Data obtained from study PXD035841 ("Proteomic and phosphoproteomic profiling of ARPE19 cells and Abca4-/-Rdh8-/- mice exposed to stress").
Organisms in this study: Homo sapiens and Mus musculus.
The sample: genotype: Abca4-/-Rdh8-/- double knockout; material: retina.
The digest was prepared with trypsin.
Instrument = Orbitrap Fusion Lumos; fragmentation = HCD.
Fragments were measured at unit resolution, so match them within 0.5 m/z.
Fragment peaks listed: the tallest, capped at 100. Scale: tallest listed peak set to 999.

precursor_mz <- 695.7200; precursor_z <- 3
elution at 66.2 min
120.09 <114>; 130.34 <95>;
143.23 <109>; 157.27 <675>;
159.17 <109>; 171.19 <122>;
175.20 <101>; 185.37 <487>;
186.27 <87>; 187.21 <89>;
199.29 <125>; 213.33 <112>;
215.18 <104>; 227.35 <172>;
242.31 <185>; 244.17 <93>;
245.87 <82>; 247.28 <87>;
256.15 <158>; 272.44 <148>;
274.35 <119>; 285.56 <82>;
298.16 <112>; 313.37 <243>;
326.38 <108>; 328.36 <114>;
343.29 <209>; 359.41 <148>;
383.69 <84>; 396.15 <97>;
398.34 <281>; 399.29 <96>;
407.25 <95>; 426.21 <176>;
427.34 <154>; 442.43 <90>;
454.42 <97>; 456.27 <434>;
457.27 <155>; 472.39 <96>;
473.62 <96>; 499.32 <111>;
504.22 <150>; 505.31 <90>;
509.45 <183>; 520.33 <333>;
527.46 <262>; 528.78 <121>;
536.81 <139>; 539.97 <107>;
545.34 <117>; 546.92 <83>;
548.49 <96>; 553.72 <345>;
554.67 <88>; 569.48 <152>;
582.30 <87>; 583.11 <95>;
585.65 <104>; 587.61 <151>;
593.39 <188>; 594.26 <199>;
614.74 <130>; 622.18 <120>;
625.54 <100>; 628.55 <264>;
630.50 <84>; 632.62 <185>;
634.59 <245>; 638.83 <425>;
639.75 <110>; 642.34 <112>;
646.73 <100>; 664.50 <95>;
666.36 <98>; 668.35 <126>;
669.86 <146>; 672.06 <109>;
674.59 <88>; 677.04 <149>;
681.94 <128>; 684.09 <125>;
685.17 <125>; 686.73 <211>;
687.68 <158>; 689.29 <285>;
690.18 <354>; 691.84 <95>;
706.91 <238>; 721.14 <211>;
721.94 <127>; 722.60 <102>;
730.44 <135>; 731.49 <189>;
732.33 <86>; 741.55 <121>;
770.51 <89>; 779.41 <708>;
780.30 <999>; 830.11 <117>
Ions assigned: 175.20: y1 +R, 359.41: y3 +SP, 456.27: y4 +P, 593.39: y5 +H, 779.41: y14²⁺, 520.33: y14³⁺, 830.11: y15²⁺ +T, 185.37: b2 +AL, 256.15: b3 +A, 313.37: b4 +G, 527.46: b6 +LT, 690.18: b14²⁺, 157.27: a2 or y1-H2O, 457.27: y4 isotope
Proposed peptide: ALAGLTPEVQVEGLLHPSPR at M+1
How sure: moderate
Runners-up: ALAGLTPEVQ(deam)VEGLLHPSPR (very weak)
Precursor neutral mass: 2084.138 Da (M+1 peak)